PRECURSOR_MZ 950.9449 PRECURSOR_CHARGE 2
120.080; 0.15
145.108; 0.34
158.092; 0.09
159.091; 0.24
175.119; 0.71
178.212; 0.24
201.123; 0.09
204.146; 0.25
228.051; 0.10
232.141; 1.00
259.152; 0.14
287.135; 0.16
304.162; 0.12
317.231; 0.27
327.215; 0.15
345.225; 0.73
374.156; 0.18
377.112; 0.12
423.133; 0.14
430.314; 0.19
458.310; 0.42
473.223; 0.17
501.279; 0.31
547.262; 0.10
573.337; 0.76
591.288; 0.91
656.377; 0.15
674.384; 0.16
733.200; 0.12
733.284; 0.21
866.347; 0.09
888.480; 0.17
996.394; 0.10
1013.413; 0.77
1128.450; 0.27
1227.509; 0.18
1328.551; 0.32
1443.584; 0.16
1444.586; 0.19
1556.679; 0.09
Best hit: [iTRAQ4plex]-SLLDTVDFC[Carbamidomethyl]DTWER - very high
PTMs: an iTRAQ 4-plex tag on the N-terminus and carbamidomethylation on C9; Formula: C80[13C]3H125N20[15N]O28S; Theoretical neutral mass: 1899.8795 Da; Error: -2.2 ppm; Backbone bonds with an ion: 11 of 13; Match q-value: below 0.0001; Precursor neutral mass: 1899.875 Da; Residues the ladder does not order: C9-D10, T11-W12
Marked peaks: 175.12 [y1] | 304.16 [y2] | 591.29 [y4] | 866.35 [y6] | 1013.41 [y7] | 1128.45 [y8] | 1227.51 [y9] | 1328.55 [y10] | 1443.58 [y11] | 1556.68 [y12] | 232.14 [b1] | 345.23 [b2] | 458.31 [b3] | 573.34 [b4] | 674.38 [b5] | 888.48 [b7] | 158.09 [y1-NH3] | 287.14 [y2-NH3] | 996.39 [y7-NH3] | 327.22 [b2-H2O] | 656.38 [b5-H2O] | 204.15 [a1] | 317.23 [a2] | 430.31 [a3] | 201.12 [int(TV)] | 377.11 [int(C[Carbamidomethyl]DT)] | 423.13 [int(DFC[Carbamidomethyl])] | 120.08 [immonium F] | 159.09 [immonium W] | 145.11 [whole tag] | 1444.59 [y11 13C]

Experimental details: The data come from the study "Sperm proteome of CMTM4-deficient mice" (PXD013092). The analysed material came from Mus musculus. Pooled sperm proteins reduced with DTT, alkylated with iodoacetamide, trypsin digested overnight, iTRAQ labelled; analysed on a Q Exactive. Recorded for this sample: material: sperm; itraq mix: Cmtm4 knockout and wild type. Enzyme: trypsin. Analysis was carried out on Q Exactive.